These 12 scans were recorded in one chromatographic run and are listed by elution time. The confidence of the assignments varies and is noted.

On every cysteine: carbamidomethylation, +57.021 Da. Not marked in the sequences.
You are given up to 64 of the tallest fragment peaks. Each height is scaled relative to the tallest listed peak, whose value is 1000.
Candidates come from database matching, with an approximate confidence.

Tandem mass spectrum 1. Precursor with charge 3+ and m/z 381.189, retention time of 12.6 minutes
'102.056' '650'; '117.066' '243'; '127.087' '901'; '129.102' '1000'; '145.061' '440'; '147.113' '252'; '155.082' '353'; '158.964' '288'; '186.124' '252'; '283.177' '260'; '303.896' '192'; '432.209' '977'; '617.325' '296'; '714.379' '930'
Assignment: GPSGEPGKP[Oxidation]GDK
Certainty: 40%
Other candidates: none of these - 60%
Ions assigned:
y1	147.11
y4	432.21
y6	617.33
y7	714.38
b2	155.08
y1-H2O	129.10
a2	127.09
SG-CO internal	117.07
SG internal	145.06
GK internal	186.12
PGK internal	283.18
Imm-E	102.06

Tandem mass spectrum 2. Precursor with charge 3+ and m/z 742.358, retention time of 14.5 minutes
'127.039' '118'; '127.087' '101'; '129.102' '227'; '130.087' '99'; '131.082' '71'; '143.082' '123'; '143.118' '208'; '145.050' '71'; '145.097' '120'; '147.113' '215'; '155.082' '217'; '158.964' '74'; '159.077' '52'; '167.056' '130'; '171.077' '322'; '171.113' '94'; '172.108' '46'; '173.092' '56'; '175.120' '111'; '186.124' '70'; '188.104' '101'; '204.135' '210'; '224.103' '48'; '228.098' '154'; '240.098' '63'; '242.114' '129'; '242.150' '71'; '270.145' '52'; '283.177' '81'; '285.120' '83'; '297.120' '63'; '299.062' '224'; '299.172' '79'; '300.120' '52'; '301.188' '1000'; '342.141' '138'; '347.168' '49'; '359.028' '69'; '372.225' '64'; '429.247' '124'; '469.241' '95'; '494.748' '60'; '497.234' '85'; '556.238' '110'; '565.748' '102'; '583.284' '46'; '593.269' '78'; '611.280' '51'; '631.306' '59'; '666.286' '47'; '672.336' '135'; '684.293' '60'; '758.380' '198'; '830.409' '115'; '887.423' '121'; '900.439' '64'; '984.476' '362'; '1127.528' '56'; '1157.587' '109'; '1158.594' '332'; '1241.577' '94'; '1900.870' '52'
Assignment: no reliable match

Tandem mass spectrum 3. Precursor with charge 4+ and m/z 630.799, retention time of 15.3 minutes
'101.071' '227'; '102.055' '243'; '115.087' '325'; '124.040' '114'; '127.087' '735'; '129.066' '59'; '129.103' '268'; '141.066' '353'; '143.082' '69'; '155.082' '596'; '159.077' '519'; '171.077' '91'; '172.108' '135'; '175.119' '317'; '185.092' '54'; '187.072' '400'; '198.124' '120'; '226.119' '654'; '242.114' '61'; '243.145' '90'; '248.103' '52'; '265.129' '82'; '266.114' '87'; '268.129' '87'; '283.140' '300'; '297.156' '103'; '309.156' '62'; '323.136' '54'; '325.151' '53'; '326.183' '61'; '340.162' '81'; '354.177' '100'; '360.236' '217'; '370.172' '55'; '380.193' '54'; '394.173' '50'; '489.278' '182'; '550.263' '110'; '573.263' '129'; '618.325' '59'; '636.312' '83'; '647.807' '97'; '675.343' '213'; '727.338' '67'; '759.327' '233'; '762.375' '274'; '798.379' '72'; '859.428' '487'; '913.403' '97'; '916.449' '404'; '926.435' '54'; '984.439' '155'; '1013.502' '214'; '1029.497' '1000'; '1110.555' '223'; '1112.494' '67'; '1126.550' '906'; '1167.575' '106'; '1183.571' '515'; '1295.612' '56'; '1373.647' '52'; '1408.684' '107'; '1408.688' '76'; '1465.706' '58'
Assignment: GESGNKGEPGAAGPQGPP[Oxidation]GPSGEEGKR
Certainty: 65%
Other candidates: none of these - 35%
Ions assigned:
y1	175.12
y3	360.24
y4	489.28
y5	618.33
y6	675.34
y7	762.38
y8	859.43
y9	916.45
y10	1029.50
y11	1126.55
y12	1183.57
y14	1408.68
y15	1465.71
b2	187.07
b6	573.26
b8	759.33
b10	913.40
b11	984.44
b13	1112.49
y3-NH3^2	172.11
y13-NH3^2	647.81
a2	159.08
AA-CO internal	115.09
PG-CO internal	127.09
GA internal	129.07
AA internal	143.08
PG internal	155.08
P[Oxidation]G internal	171.08
PS internal	185.09
PQ-CO internal	198.12
PQ internal	226.12
GPS internal	242.11
NK internal	243.15
GPP[Oxidation] internal	268.13
GPQ internal	283.14
PGAA internal	297.16
GPP[Oxidation]G internal	325.15
GPQG internal	340.16
AGPQ internal	354.18
PQGP internal	380.19
PQGPP[Oxidation]G internal	550.26
Imm-Q	101.07
Imm-E	102.06

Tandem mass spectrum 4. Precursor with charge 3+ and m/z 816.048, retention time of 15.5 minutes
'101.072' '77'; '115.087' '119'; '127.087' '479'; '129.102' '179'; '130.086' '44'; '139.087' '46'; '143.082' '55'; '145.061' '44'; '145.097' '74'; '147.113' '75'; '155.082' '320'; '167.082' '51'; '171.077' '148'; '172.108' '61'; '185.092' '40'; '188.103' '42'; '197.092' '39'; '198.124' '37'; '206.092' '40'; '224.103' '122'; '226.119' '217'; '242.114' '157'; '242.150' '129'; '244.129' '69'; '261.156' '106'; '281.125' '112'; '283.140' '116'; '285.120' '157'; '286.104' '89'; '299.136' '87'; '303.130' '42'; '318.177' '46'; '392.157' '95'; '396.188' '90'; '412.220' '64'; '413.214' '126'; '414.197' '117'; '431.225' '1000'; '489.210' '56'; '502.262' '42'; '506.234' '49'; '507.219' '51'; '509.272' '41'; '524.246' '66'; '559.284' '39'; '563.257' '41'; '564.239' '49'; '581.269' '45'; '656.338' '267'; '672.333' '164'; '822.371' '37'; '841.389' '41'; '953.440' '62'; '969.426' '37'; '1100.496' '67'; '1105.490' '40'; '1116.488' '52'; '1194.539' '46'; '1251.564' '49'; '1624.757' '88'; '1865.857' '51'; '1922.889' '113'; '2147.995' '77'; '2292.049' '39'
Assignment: GPSGPQGPSGP[Oxidation]P[Oxidation]GPKGNSGEP[Oxidation]GAP[Oxidation]GNK
Certainty: 55%
Other candidates: GPSGPQGPSGPP[Oxidation]GP[Oxidation]KGNSGEP[Oxidation]GAP[Oxidation]GNK - 15%; GPSGPQGPSGP[Oxidation]P[Oxidation]GP[Oxidation]KGNSGEPGAP[Oxidation]GNK - 5%; none of these - 25%
Ions assigned (first sequence):
y1	147.11
y2	261.16
y3	318.18
y4	431.23
y5	502.26
y6	559.28
y7	672.33
y12	1116.49
y17	1624.76
y18^2	841.39
y20	1865.86
y21	1922.89
y23	2148.00
y25	2292.05
b2	155.08
b3	242.11
b4	299.14
b5	396.19
b6	524.25
b7	581.27
b10	822.37
b13	1105.49
y1-H2O	129.10
y1-NH3	130.09
y2-NH3	244.13
y4-H2O	413.21
y4-NH3	414.20
y21-NH3^2	953.44
b3-H2O	224.10
b4-H2O	281.13
b6-H2O	506.23
b6-NH3	507.22
b7-H2O	563.26
b7-NH3	564.24
a2	127.09
GP[Oxidation]-CO internal	143.08
SG internal	145.06
PS-H2O internal	167.08
GP[Oxidation] internal	171.08
PS internal	185.09
PQ-CO internal	198.12
PQ internal	226.12
GPQ internal	283.14
P[Oxidation]GN internal	285.12
P[Oxidation]P[Oxidation]GPK internal	509.27
Imm-Q	101.07

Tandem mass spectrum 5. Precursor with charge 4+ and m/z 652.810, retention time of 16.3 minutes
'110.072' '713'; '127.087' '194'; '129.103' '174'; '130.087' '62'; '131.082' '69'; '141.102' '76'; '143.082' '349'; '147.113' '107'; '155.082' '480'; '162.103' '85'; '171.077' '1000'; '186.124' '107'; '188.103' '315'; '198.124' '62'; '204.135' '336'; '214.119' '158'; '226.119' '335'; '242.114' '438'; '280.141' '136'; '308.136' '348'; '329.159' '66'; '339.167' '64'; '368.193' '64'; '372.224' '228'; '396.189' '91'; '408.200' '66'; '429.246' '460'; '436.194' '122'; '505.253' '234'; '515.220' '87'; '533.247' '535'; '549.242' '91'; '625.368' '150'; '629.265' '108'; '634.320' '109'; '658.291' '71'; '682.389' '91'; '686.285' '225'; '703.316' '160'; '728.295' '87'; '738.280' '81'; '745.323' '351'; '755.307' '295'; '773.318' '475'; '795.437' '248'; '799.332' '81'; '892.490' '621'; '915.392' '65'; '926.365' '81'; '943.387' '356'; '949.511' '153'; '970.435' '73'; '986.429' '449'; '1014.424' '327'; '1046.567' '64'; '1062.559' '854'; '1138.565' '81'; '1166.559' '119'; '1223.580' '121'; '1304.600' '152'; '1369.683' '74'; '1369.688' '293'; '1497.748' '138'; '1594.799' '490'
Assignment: GDRGENGSP[Oxidation]GAPGAP[Oxidation]GHP[Oxidation]GPP[Oxidation]GPVGPAGK
Certainty: 70%
Other candidates: none of these - 30%
Ions assigned:
y1	147.11
y2	204.14
y4	372.22
y5	429.25
y7	625.37
y8	682.39
y9	795.44
y10	892.49
y11	949.51
y12	1062.56
y15	1369.69
y17	1497.75
y18	1594.80
b3	329.16
b5	515.22
b6	629.27
b7	686.29
b8	773.32
b10	943.39
b11	1014.42
y1-H2O	129.10
y1-NH3	130.09
y2-H2O	186.12
b8-H2O	755.31
b10-NH3	926.37
a7	658.29
a8	745.32
a10	915.39
a11	986.43
PG-CO internal	127.09
P[Oxidation]G-CO internal	143.08
PG internal	155.08
P[Oxidation]G internal	171.08
GAP internal	226.12
P[Oxidation]GA internal	242.11
P[Oxidation]GH internal	308.14
P[Oxidation]GAP internal	339.17
P[Oxidation]GAPG internal	396.19
PGAP[Oxidation]GH internal	533.25
Imm-H	110.07

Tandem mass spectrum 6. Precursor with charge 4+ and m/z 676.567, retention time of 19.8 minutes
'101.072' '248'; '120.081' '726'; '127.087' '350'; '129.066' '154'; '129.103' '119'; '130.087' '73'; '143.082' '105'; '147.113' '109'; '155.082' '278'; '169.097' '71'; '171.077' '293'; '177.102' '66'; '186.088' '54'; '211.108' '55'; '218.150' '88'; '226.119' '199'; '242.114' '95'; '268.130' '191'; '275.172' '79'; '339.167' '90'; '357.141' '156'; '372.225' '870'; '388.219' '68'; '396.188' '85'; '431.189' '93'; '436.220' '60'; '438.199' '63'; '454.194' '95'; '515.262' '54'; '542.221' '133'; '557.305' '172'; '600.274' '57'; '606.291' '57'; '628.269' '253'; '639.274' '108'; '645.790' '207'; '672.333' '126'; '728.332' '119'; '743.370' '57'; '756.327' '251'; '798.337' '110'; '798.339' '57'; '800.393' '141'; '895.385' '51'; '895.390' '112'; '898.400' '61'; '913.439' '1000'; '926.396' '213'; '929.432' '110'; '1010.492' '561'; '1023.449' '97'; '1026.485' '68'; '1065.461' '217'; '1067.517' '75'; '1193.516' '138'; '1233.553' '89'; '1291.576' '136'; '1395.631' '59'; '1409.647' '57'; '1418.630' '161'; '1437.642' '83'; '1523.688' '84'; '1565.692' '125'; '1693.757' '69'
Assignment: GAP[Oxidation]GDRGEP[Oxidation]GPP[Oxidation]GPAGFAGPP[Oxidation]GADGQPGAK
Certainty: 75%
Other candidates: none of these - 25%
Ions assigned:
y1	147.11
y2	218.15
y3	275.17
y4	372.23
y6	557.31
y7	672.33
y8	743.37
y9	800.39
y10	913.44
y11	1010.49
y12	1067.52
b2	129.07
b3	242.11
b8	756.33
b10	926.40
b11	1023.45
b13	1193.52
b14^2	645.79
b16	1418.63
b17	1565.69
b19	1693.76
y1-H2O	129.10
y1-NH3	130.09
b24-NH3^2	1065.46
a2	101.07
a8	728.33
a10	898.40
GP-CO internal	127.09
P[Oxidation]G-CO internal	143.08
GP internal	155.08
PA internal	169.10
P[Oxidation]G internal	171.08
GQ internal	186.09
PP[Oxidation] internal	211.11
QP internal	226.12
P[Oxidation]GP internal	268.13
P[Oxidation]GPA internal	339.17
AP[Oxidation]GD internal	357.14
P[Oxidation]GPAG internal	396.19
PP[Oxidation]GPA internal	436.22
P[Oxidation]GPP[Oxidation]G internal	438.20
PP[Oxidation]GAD internal	454.19
P[Oxidation]GADGQ internal	542.22
P[Oxidation]GDRGE internal	628.27
Imm-F	120.08

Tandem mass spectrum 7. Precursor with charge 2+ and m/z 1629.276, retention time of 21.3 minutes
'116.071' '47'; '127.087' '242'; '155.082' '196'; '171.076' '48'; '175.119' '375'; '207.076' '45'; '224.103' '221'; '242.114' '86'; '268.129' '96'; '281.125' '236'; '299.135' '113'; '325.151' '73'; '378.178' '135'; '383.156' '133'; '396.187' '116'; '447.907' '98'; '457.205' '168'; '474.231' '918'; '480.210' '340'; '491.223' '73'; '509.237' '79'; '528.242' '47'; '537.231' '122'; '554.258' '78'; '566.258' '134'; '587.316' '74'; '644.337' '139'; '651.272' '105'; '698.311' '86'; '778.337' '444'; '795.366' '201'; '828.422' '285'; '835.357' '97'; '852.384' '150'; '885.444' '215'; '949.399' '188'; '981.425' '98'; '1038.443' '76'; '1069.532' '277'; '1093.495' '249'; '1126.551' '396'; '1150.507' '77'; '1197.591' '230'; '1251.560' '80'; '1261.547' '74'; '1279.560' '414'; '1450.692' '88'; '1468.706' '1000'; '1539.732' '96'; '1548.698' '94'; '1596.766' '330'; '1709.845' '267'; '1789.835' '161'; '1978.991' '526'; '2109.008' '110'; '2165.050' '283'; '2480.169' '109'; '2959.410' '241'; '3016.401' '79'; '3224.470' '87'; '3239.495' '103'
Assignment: GPSGPP[Oxidation]GP[Oxidation]DGNKGEP[Oxidation]GVLGAP[Oxidation]GTAGPSGPSGLP[Oxidation]GER
Certainty: 35%
Other candidates: none of these - 65%
Ions assigned:
y1	175.12
y4	474.23
y5	587.32
y6	644.34
y8	828.42
y9	885.44
y11	1069.53
y12	1126.55
y13	1197.59
y16	1468.71
y17	1539.73
y18	1596.77
y19	1709.85
y22	1978.99
y24	2165.05
y32	2959.41
b2	155.08
b3	242.11
b4	299.14
b5	396.19
b6	509.24
b7	566.26
b12	1093.50
b13	1150.51
b14	1279.56
b17	1548.70
b20	1789.84
y4-NH3	457.21
y16-H2O	1450.69
b3-H2O	224.10
b4-H2O	281.13
b5-H2O	378.18
b6-H2O	491.22
b14-H2O	1261.55
a2	127.09
a14	1251.56
P[Oxidation]G internal	171.08
GPP[Oxidation] internal	268.13
GPP[Oxidation]G internal	325.15
P[Oxidation]DGNK internal	528.24

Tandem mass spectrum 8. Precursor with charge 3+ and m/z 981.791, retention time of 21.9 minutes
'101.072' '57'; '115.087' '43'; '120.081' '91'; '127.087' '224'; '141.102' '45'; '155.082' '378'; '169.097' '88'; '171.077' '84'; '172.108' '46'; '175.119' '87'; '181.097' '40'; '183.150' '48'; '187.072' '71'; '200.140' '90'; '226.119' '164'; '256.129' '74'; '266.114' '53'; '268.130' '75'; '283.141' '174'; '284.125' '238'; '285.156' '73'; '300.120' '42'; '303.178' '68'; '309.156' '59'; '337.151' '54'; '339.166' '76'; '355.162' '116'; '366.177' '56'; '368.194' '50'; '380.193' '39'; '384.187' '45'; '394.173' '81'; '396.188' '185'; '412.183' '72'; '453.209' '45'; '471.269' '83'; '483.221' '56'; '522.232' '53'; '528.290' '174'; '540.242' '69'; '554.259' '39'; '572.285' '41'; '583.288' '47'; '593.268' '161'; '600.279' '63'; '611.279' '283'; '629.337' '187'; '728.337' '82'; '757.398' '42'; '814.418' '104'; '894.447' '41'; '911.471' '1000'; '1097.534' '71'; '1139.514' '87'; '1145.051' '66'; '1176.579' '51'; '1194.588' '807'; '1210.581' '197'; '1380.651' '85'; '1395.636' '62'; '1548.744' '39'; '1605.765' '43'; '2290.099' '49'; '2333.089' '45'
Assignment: GPP[Oxidation]GASGAP[Oxidation]GPQGFQGPAGEPGEPGQTGPAGAR
Certainty: 60%
Other candidates: GP[Oxidation]PGASGAP[Oxidation]GPQGFQGPAGEPGEPGQTGPAGAR - 5%; none of these - 35%
Ions assigned (first sequence):
y1	175.12
y3	303.18
y5	471.27
y6	528.29
y7	629.34
y8	757.40
y9	814.42
y10	911.47
y12	1097.53
y13	1194.59
y15	1380.65
y17	1548.74
y18	1605.77
y25	2333.09
b2	155.08
b3	268.13
b5	396.19
b6	483.22
b7	540.24
b8	611.28
b16	1395.64
y10-NH3	894.45
y13-H2O	1176.58
b7-H2O	522.23
b8-H2O	593.27
a2	127.09
a5	368.19
a8	583.29
PA-CO internal	141.10
PA internal	169.10
P[Oxidation]G internal	171.08
GE internal	187.07
PQ internal	226.12
TGP internal	256.13
GEP-H2O internal	266.11
GPQ internal	283.14
GEP internal	284.13
PP[Oxidation]GA internal	339.17
PAGE internal	355.16
PGQT internal	384.19
EPGQ internal	412.18
P[Oxidation]GPQG internal	453.21
P[Oxidation]GPQGF internal	600.28
Imm-Q	101.07
Imm-F	120.08

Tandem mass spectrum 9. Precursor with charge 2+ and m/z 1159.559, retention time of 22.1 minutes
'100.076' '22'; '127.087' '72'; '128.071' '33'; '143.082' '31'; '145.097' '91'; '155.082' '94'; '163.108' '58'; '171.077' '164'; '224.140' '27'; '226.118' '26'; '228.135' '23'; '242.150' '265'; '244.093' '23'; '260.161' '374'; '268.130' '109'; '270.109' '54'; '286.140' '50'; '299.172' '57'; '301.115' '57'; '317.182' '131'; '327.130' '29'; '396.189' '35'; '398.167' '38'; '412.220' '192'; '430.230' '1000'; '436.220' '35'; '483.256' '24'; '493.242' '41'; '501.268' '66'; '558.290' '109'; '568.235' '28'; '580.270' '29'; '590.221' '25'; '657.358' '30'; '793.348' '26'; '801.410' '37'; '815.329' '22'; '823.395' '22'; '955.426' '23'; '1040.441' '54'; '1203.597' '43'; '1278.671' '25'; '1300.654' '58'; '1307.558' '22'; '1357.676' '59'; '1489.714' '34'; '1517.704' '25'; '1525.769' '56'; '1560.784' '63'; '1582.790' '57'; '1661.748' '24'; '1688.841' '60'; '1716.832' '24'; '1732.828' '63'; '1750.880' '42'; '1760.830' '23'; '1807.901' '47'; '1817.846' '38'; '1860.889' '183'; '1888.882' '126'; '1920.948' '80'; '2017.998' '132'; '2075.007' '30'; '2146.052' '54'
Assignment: no peptide assigned

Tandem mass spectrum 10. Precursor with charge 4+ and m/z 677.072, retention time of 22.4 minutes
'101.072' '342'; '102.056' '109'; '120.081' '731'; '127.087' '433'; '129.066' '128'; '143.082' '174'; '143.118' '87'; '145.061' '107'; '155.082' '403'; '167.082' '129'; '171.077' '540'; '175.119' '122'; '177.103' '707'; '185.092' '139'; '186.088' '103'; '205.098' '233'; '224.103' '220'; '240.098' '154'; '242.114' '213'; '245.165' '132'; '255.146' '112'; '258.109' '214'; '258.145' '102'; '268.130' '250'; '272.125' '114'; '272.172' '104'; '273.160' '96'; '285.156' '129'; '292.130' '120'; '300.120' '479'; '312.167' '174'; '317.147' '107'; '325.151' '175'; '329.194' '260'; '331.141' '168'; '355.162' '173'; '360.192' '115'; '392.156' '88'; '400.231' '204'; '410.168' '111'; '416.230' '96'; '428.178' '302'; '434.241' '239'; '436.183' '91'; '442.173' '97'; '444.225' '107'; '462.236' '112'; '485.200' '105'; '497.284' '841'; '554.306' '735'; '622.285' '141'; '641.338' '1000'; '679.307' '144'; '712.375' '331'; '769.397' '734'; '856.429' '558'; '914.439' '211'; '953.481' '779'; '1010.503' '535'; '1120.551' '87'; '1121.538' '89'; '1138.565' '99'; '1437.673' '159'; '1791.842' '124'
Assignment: GFSGLQGPP[Oxidation]GPP[Oxidation]GSP[Oxidation]GEQGPSGASGPAGPR
Certainty: 65%
Other candidates: none of these - 35%
Ions assigned:
y1	175.12
y2	272.17
y3	329.19
y4	400.23
y5	497.28
y6	554.31
y7	641.34
y8	712.38
y9	769.40
y10	856.43
y11	953.48
y12	1010.50
y13	1138.57
y16	1437.67
y20	1791.84
b2	205.10
b3	292.13
b5	462.24
b10	914.44
y2-NH3	255.15
y3-NH3	312.17
y13-H2O	1120.55
y13-NH3	1121.54
b4-H2O	331.14
b5-H2O	444.23
a2	177.10
a5	434.24
GP-CO internal	127.09
GA internal	129.07
P[Oxidation]G-CO internal	143.08
SG internal	145.06
GP internal	155.08
PS-H2O internal	167.08
P[Oxidation]G internal	171.08
PS internal	185.09
QG internal	186.09
GPS-H2O internal	224.10
EQ-H2O internal	240.10
GPS internal	242.11
EQ internal	258.11
SGL internal	258.15
GPP[Oxidation] internal	268.13
P[Oxidation]GE internal	300.12
GPP[Oxidation]G internal	325.15
PP[Oxidation]GS internal	355.16
P[Oxidation]GEQ internal	428.18
P[Oxidation]GEQG internal	485.20
Imm-Q	101.07
Imm-E	102.06
Imm-F	120.08

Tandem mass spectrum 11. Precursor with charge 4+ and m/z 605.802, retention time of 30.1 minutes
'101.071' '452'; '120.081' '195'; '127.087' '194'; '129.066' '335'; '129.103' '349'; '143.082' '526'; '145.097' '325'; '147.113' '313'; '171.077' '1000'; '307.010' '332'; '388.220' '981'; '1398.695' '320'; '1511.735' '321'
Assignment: GAP[Oxidation]GP[Oxidation]AGPKGSP[Oxidation]GEAGRP[Oxidation]GEAGLP[Oxidation]GAK
Certainty: 15%
Other candidates: GAP[Oxidation]GPAGP[Oxidation]KGSP[Oxidation]GEAGRP[Oxidation]GEAGLP[Oxidation]GAK - 15%; none of these - 70%
Ions assigned (first sequence):
y1	147.11
y4	388.22
y15	1398.70
y16	1511.74
b2	129.07
y1-H2O	129.10
a2	101.07
P[Oxidation]G-CO internal	143.08
P[Oxidation]G internal	171.08

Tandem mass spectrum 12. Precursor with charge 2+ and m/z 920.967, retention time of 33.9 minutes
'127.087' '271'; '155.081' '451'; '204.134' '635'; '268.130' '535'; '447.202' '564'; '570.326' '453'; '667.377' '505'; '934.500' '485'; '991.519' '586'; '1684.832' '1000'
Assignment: VGPP[Oxidation]GPSGNAGPP[Oxidation]GPP[Oxidation]GPVGK
Certainty: 30%
Other candidates: none of these - 70%
Ions assigned:
y2	204.13
y6	570.33
y7	667.38
y10	934.50
y11	991.52
y19	1684.83
GP-CO internal	127.09
GP internal	155.08
GPP[Oxidation] internal	268.13

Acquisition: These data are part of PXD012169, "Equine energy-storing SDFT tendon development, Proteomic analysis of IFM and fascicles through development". The sample comes from Equus caballus. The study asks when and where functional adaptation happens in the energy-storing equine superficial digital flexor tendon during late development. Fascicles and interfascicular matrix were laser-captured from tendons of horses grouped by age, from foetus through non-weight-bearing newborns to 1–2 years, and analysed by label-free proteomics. Laser capture microdissection of frozen SDFT sections; RapiGest solubilisation, trypsin digestion; UltiMate 3000 nanoLC on a 1 h gradient coupled to Q Exactive; label-free quantification in PEAKS. Recorded for this sample: material: superficial digital flexor tendon fascicles; time: 1-2 years. Digestion: trypsin. MS instrument: Q Exactive.